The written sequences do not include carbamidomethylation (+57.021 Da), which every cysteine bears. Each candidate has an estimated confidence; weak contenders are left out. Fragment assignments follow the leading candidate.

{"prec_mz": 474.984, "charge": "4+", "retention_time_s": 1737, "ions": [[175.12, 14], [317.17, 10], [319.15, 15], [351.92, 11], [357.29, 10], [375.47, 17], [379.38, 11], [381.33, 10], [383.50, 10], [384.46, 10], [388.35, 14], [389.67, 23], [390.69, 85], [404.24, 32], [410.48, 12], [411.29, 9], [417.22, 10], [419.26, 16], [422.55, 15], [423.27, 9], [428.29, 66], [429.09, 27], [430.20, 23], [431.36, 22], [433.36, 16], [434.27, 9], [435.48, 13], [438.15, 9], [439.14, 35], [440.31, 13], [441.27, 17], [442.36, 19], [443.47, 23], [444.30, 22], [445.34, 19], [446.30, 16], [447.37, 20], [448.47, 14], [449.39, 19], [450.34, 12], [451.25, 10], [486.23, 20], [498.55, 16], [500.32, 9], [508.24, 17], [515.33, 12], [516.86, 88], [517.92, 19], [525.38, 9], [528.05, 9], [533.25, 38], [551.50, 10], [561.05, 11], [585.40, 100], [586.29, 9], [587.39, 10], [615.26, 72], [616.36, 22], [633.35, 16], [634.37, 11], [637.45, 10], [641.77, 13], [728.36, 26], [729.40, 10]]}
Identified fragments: 175.12: y1+ | 317.17: y3+ | 404.24: y4+ | 533.25: y5+ | 516.86: y9++ | 585.40: y10++ | 390.69: y10+++ | 428.29: y11+++ | 357.29: b3+ | 486.23: b4+ | 615.26: b5+ | 728.36: b6+ | 433.36: b7++ | 616.36: b5+ M+1 | 729.40: b6+ M+1
Peptide: AREEELHDRLDESAAR (99%)
Modifications: none
Elemental formula: C76H125N27O30
Protein: Uncharacterized protein (TCDM_02199, V5BRY2)
Protein's organism: Trypanosoma cruzi

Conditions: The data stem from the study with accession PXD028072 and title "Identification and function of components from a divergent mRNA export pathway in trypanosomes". Sample: Trypanosoma cruzi Dm28c. The digest was prepared with trypsin. For these measurements the instrument was LTQ Orbitrap XL ETD. Fragment tolerance: 0.5 m/z.